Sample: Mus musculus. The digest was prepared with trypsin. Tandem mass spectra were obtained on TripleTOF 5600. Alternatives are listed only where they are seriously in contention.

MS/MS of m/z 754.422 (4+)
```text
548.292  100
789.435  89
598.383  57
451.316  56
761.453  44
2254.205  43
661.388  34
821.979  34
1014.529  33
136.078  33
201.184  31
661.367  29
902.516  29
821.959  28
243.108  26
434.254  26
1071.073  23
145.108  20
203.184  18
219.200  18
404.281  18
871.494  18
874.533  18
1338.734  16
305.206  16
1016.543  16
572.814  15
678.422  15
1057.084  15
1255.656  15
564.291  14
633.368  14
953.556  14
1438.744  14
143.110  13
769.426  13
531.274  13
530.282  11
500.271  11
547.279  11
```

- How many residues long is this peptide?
  Number of residues: 20.

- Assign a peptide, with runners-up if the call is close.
  (itraq8)-ENLQLNQEVGAIREELLYFK(itraq8)
Probability: 0.99

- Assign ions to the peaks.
  immonium Y = 136.078, internal NQ = 243.108, b1 = 434.254, y1 = 451.316, b2-H2O = 530.282, b2-NH3 = 531.274, b2 = 548.292, y2 = 598.383, b3 = 661.388, y3 = 761.453, b4 = 789.435, y11(2+) = 821.979, y12(2+) = 871.494, y4 = 874.533, b5 = 902.516, b15(2+) = 1014.529, b6 = 1016.543, y15(2+) = 1057.084, b16(2+) = 1071.073, b8-H2O = 1255.656, b17 = 2254.205